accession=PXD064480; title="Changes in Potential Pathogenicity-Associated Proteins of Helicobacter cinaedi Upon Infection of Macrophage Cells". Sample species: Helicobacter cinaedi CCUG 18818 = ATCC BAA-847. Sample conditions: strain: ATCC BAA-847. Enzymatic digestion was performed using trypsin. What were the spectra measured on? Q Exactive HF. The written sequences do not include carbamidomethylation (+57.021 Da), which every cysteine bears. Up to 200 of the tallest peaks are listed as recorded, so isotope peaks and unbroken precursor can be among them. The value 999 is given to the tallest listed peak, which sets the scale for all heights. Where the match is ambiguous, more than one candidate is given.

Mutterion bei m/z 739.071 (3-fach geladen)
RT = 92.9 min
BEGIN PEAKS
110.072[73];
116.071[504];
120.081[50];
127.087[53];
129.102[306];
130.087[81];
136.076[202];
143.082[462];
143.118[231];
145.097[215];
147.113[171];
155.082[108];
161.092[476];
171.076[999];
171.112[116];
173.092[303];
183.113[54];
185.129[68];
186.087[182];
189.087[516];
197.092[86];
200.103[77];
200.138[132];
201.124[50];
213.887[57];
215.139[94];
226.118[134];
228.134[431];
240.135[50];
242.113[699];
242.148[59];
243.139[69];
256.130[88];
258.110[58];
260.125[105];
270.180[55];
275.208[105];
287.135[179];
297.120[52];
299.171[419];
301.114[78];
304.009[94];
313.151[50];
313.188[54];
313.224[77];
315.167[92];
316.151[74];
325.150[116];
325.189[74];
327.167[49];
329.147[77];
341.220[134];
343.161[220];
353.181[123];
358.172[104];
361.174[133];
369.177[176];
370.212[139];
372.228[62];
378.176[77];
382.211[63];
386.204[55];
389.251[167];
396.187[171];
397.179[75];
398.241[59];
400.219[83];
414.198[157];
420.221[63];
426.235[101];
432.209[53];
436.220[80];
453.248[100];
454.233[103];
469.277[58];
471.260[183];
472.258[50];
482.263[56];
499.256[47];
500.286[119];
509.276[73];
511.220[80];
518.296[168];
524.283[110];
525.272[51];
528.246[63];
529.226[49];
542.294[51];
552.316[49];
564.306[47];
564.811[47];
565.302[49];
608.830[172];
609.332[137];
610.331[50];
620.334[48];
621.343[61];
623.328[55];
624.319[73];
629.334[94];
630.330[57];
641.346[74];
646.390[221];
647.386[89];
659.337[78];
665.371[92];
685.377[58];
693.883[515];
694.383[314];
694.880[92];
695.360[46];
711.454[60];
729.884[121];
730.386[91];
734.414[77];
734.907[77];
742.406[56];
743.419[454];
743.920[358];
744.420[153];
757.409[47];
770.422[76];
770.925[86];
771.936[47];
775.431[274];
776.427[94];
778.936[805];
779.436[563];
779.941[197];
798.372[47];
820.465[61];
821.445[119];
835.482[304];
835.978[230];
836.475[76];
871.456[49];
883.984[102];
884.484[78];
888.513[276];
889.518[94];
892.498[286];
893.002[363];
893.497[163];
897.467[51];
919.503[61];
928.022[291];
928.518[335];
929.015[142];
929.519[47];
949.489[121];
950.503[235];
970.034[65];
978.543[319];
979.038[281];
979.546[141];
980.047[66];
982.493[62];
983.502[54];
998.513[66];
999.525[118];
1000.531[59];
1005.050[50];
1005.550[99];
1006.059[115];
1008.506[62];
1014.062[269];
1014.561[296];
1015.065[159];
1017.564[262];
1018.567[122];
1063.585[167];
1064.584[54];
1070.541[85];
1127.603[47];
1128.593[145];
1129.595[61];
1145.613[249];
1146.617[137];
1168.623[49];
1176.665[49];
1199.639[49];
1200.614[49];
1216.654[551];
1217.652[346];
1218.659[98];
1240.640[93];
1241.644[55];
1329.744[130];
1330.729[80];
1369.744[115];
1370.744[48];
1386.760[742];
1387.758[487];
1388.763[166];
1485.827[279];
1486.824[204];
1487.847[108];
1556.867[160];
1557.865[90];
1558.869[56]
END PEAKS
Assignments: [(147.113, "y1 +K"), (275.208, "y2 +K"), (389.251, "y3 +N"), (518.296, "y4 +E"), (646.390, "y5 +K"), (775.431, "y6 +E"), (888.513, "y7 +I"), (1017.564, "y8 +E"), (1145.613, "y9 +Q"), (1216.654, "y10 +A"), (608.830, "y10^2"), (1329.744, "y11 +L"), (665.371, "y11^2"), (1386.760, "y12 +G"), (693.883, "y12^2"), (1485.827, "y13 +V"), (743.419, "y13^2"), (1556.867, "y14 +A"), (778.936, "y14^2"), (835.482, "y15^2 +L"), (892.498, "y16^2 +N"), (928.022, "y17^2 +A"), (978.543, "y18^2 +T"), (1014.062, "y19^2 +A"), (189.087, "b2 +ST"), (260.125, "b3 +A"), (361.174, "b4 +T"), (432.209, "b5 +A"), (659.337, "b7 +NL"), (129.102, "y1-H2O"), (130.087, "y1-NH3"), (372.228, "y3-NH3"), (500.286, "y4-H2O"), (1127.603, "y9-H2O"), (1128.593, "y9-NH3"), (564.306, "y9-H2O^2"), (1199.639, "y10-NH3"), (1369.744, "y12-NH3"), (685.377, "y12-NH3^2"), (734.414, "y13-H2O^2"), (770.422, "y14-NH3^2"), (883.984, "y16-NH3^2"), (919.503, "y17-NH3^2"), (970.034, "y18-NH3^2"), (1005.050, "y19-H2O^2"), (1005.550, "y19-NH3^2"), (171.076, "b2-H2O"), (242.113, "b3-H2O"), (343.161, "b4-H2O"), (414.198, "b5-H2O"), (528.246, "b6-H2O"), (529.226, "b6-NH3"), (161.092, "a2"), (143.118, "AV-CO internal"), (145.097, "TA-CO internal"), (155.082, "TA-H2O internal"), (171.112, "AV internal"), (173.092, "TA internal"), (185.129, "LA internal"), (186.087, "AN internal"), (200.103, "AQ internal"), (200.138, "NL-CO internal"), (228.134, "NL internal"), (258.110, "QE internal"), (270.180, "VGL internal"), (287.135, "TAN internal"), (299.171, "ANL internal"), (313.188, "LAQ internal"), (329.147, "AQE internal"), (341.220, "LAVG internal"), (358.172, "ATAN internal"), (398.241, "NLAV internal"), (400.219, "TANL internal"), (564.811, "y9-H2O^2 13C"), (609.332, "y10^2 13C"), (694.383, "y12^2 13C"), (694.880, "y12^2 13C2"), (743.920, "y13^2 13C"), (744.420, "y13^2 13C2"), (770.925, "y14-NH3^2 13C"), (779.436, "y14^2 13C"), (779.941, "y14^2 13C2"), (835.978, "y15^2 13C"), (836.475, "y15^2 13C2"), (884.484, "y16-NH3^2 13C"), (889.518, "y7 13C"), (893.002, "y16^2 13C"), (893.497, "y16^2 13C2"), (928.518, "y17^2 13C"), (929.015, "y17^2 13C2"), (929.519, "y17^2 13C3"), (979.038, "y18^2 13C"), (979.546, "y18^2 13C2"), (980.047, "y18^2 13C3"), (1006.059, "y19-NH3^2 13C"), (1014.561, "y19^2 13C"), (1015.065, "y19^2 13C2"), (1018.567, "y8 13C"), (1129.595, "y9-NH3 13C"), (1146.617, "y9 13C"), (1217.652, "y10 13C"), (1218.659, "y10 13C2"), (1370.744, "y12-NH3 13C"), (1387.758, "y12 13C"), (1388.763, "y12 13C2"), (1486.824, "y13 13C"), (1557.865, "y14 13C"), (1558.869, "y14 13C2")]
What it could be:
1) STATANLAVGLAQEIEKENKK, 99%
PTMs: none; Molecular formula: C94H163N27O34; Calculated monoisotopic mass: 2214.1856 Da; Explained intensity: 73%; Cleavages seen: 19 of 20; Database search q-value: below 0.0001; Taxon: Helicobacter cinaedi; Observed mass: 2214.191 Da; Stretches of unproven order: S1-T2